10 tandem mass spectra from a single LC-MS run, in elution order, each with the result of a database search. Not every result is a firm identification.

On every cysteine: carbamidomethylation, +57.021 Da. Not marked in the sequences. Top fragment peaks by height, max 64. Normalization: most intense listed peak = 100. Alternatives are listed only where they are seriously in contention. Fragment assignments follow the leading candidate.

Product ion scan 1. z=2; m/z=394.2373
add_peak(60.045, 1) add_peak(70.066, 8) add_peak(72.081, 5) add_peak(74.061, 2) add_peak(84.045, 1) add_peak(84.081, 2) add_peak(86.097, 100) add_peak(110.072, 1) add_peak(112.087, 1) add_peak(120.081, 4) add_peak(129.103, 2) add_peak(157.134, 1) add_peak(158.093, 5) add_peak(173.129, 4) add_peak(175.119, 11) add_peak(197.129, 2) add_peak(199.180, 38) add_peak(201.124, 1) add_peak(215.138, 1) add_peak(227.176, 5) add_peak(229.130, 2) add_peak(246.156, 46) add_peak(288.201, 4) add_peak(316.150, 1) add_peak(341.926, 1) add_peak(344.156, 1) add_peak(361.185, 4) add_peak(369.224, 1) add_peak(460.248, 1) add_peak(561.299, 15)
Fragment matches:
ion	m/z
y1	175.119
y2	246.156
y3	361.185
y4	460.248
y5	561.299
b2	227.176
y1-NH3	158.093
y2-NH3	229.130
y3-NH3	344.156
a2	199.180
internal TV-CO	173.129
internal IT-H2O	197.129
internal TV	201.124
internal IT	215.138
internal TVD	316.150
V immonium	72.081
T immonium	74.061
L/I immonium	86.097
R-NH3 immonium	112.087
Interpretation: LITVDAR, 99%
Mods: none; Chemical formula: C34H62N10O11; Precursor mass error: +0.1 ppm

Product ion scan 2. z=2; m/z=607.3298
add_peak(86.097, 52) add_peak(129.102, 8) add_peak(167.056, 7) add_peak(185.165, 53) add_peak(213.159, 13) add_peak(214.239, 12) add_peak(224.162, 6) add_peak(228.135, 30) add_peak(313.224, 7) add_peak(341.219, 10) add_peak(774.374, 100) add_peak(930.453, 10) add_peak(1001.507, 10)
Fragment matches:
ion	m/z
y8	774.374
y10	930.453
y11	1001.507
b2	213.159
b4	341.219
a2	185.165
a4	313.224
internal VAG	228.135
L/I immonium	86.097
Interpretation: LVAGVPSGTAGER, 90%
Mods: none; Chemical formula: C51H88N16O18; Precursor mass error: -1.0 ppm

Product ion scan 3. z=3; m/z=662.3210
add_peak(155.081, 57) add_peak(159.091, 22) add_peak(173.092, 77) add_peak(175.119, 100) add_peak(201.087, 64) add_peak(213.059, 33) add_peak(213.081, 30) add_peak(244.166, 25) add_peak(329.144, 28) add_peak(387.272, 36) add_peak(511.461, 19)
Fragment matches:
ion	m/z
y1	175.119
y3	387.272
b2	201.087
b3	329.144
a2	173.092
internal GP	155.081
W immonium	159.091
Interpretation: AEQAGPTWQDDAGRDLVR, 60%

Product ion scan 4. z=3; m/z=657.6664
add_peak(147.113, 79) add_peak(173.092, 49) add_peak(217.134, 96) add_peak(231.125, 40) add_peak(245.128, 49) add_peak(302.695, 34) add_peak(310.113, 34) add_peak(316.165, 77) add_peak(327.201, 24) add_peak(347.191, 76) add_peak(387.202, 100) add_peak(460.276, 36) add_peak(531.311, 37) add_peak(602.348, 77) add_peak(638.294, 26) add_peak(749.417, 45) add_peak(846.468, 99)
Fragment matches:
ion	m/z
y1	147.113
y3	347.191
y4	460.276
y5	531.311
y6	602.348
y7	749.417
y8	846.468
b6	638.294
a2	173.092
internal PF-CO	217.134
internal PF	245.128
internal HGD	310.113
internal PFA	316.165
internal AAIA	327.201
internal PFAA	387.202
Interpretation: AEKHGDLTEGSPFAAIAEK, 90%
Mods: none; Chemical formula: C86H135N23O30; Precursor mass error: +1.4 ppm

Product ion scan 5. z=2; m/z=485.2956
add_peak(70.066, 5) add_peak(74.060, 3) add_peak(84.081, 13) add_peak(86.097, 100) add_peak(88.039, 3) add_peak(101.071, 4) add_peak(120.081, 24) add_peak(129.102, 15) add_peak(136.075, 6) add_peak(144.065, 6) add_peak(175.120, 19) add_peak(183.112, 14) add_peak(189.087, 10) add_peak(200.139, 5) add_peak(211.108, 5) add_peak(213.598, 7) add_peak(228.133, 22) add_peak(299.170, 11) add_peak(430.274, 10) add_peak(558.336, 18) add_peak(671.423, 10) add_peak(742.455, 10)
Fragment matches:
ion	m/z
y1	175.120
y4	430.274
y5	558.336
y6	671.423
y7	742.455
b2	228.133
b3	299.170
b2-NH3	211.108
a2	200.139
L/I immonium	86.097
Q immonium	101.071
Interpretation: LNALQAALR, 99%
Mods: none; Chemical formula: C42H76N14O12; Precursor mass error: -0.1 ppm

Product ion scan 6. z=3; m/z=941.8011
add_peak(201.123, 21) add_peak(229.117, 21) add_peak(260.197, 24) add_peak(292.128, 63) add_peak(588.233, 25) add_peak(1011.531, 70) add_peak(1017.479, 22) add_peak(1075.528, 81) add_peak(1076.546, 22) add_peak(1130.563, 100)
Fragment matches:
ion	m/z
y2	260.197
y9	1075.528
b9	1017.479
b10	1130.563
y9-CH4SO	1011.531
internal EV-CO	201.123
internal EV	229.117
internal YQ	292.128
internal PM[+15.9949]EDV	588.233
Interpretation: KSTLEVEDDIYQVEVPM[+15.9949]EDVVEIK, 60%

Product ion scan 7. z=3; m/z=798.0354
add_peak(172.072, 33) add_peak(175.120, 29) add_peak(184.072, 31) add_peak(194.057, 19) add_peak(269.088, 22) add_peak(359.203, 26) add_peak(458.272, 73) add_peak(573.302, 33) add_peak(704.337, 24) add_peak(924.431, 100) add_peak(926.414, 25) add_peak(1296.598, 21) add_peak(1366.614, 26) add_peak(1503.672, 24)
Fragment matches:
ion	m/z
y1	175.120
y3	359.203
y4	458.272
y5	573.302
y6	704.337
y8	924.431
y12	1366.614
y13	1503.672
b2	172.072
b4-NH3	269.088
Interpretation: GNGGEVDLFHAEEIGYMDVSPR, 90%
Mods: none; Chemical formula: C103H154N28O36S; Precursor mass error: +1.8 ppm

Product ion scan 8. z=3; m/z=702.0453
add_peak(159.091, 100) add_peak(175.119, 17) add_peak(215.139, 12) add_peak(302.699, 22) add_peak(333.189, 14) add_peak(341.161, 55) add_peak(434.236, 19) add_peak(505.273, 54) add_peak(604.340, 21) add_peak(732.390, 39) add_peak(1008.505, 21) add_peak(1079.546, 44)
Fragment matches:
ion	m/z
y1	175.119
y3	333.189
y4	434.236
y5	505.273
y6	604.340
y9	1008.505
y10	1079.546
internal PGW	341.161
W immonium	159.091
Interpretation: GSKVSIPGWIAFEQVATSAR, 90%
Mods: none; Chemical formula: C95H150N26O28; Precursor mass error: +1.3 ppm

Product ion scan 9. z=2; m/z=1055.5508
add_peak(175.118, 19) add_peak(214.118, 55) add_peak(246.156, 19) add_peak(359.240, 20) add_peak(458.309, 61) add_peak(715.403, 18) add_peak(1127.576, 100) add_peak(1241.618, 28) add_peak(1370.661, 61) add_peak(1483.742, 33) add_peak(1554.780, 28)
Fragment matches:
ion	m/z
y1	175.118
y2	246.156
y3	359.240
y4	458.309
y7	715.403
y10	1127.576
y11	1241.618
y12	1370.661
y13	1483.742
y14	1554.780
b2	214.118
Interpretation: VNLGTAALENPEWAADVIAR, 99%
Mods: none; Chemical formula: C93H148N26O30; Precursor mass error: +0.7 ppm

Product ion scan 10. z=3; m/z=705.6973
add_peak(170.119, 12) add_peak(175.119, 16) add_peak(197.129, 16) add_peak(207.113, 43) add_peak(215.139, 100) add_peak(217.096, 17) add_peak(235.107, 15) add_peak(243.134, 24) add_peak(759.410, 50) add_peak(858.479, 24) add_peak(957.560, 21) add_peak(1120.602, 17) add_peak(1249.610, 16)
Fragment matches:
ion	m/z
y1	175.119
y7	759.410
y8	858.479
y10	1120.602
b2	243.134
a2	215.139
internal FS-CO	207.113
internal FS-H2O	217.096
internal FS	235.107
Interpretation: EIFSFLEEYVVGQEAAKR, 90%
Mods: none; Chemical formula: C97H147N23O30; Precursor mass error: +0.8 ppm

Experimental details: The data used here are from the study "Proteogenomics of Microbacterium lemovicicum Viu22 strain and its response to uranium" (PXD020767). The origin of the sample is Microbacterium sp. LEw-1055. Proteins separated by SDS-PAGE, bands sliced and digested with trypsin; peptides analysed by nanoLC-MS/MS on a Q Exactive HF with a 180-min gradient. Experimental condition: strain: Viu22. Digestion was done with trypsin. Spectrometer: Q Exactive HF.